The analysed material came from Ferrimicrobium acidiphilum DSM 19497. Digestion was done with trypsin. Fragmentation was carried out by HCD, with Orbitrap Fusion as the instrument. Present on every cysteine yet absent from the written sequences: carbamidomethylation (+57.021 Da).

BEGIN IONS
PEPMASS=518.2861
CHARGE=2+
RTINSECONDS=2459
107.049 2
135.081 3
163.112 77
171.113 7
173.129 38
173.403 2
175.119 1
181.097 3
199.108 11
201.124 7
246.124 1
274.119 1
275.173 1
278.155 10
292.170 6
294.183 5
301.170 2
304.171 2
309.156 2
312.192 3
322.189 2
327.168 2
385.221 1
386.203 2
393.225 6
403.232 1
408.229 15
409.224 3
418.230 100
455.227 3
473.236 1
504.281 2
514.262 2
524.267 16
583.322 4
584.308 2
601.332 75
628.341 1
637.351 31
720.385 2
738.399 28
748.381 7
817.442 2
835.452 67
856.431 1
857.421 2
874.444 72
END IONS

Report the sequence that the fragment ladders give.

A precursor at m/z 518.2861 with charge 2+ means a neutral mass of 1034.558 Da.

y ions in order from the C-terminus, measured from water plus a proton (19.018):
y1 175.119: +156.101 = R
y2 322.189: +147.070 = F
y3 393.225: +71.036 = A
y4 524.267: +131.042 = M
y5 637.351: +113.084 = L/I
y6 738.399: +101.048 = T
y7 835.452: +97.053 = P
Difference between MH+ and the last y ion: 200.11 = possibly L/I + S, or T + V (order not shown)

The steps fix {200.11}PTLMAFR, where a mass stands for residues that they leave open. L stands for leucine or isoleucine, which have the same mass.

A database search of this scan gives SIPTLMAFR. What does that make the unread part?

- SI: calculated 200.116, observed 200.11
Its calculated mass is 1034.558 Da, and the precursor gives 1034.558.

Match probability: 0.99
Peaks accounted for: 175.119 [y(1)], 322.189 [y(2)], 393.225 [y(3)], 524.267 [y(4)], 637.351 [y(5)], 738.399 [y(6)], 835.452 [y(7)], 418.230 [y(7)++], 201.124 [b(2)], 720.385 [y(6)-H2O], 817.442 [y(7)-H2O], 409.224 [y(7)-H2O++], 173.129 [a(2)], 171.113 [int PT-CO], 181.097 [int PT-H2O], 199.108 [int PT], 294.183 [int IPT-H2O], 312.192 [int IPT]